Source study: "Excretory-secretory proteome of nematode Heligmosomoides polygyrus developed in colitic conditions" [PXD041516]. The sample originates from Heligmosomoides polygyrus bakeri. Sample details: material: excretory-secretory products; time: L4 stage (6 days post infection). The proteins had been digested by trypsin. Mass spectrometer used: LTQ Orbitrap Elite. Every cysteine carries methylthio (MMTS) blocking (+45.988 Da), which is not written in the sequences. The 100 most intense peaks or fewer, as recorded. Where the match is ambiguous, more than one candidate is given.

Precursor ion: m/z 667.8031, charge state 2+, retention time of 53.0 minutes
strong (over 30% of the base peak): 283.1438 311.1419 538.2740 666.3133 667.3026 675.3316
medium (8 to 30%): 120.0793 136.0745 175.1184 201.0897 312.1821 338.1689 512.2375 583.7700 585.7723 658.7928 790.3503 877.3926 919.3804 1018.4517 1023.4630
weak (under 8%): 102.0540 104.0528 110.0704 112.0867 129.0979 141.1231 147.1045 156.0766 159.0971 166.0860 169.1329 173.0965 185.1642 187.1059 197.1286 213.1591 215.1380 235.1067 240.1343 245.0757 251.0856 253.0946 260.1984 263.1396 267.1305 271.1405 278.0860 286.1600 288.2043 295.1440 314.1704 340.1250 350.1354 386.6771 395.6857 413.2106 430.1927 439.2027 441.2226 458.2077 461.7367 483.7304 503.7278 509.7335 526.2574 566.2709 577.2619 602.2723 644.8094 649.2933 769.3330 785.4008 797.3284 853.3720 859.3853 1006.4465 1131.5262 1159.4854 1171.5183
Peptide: YFFSN(deam)HPEHR [probable, 90%]
Mods: deamidation on N5
Calculated monoisotopic mass: 1333.5840 Da
Share of listed intensity explained: 49%
Protein: GLOBIN domain-containing protein (HPBE_LOCUS15075, A0A183G1J6)
Position in protein: 53-62
Species: Heligmosomoides polygyrus
Residues the ladder does not order: none
Fragment annotation: 102.0540 -> imm E | 110.0704 -> imm H | 112.0867 -> imm R-NH3 | 120.0793 -> imm F | 136.0745 -> imm Y | 175.1184 -> y1+ | 235.1067 -> int. FS | 253.0946 -> int. N(deam)H | 283.1438 -> a2+ | 295.1440 -> int. FF | 311.1419 -> b2+ | 312.1821 -> y2+ | 338.1689 -> y5++ | 340.1250 -> int. SN(deam)H | 350.1354 -> int. FSN(deam) | 386.6771 -> y6-H2O++ | 395.6857 -> y6++ | 430.1927 -> y7-H2O++ | 439.2027 -> y7++ | 441.2226 -> y3+ | 458.2077 -> b3+ | 503.7278 -> y8-H2O++ | 538.2740 -> y4+ | 577.2619 -> y9-H2O++ | 658.7928 -> prec-H2O++ | 675.3316 -> y5+ | 769.3330 -> a6+ | 790.3503 -> y6+ | 797.3284 -> b6+ | 859.3853 -> y7-H2O+ | 877.3926 -> y7+ | 1006.4465 -> y8-H2O+ | 1171.5183 -> y9+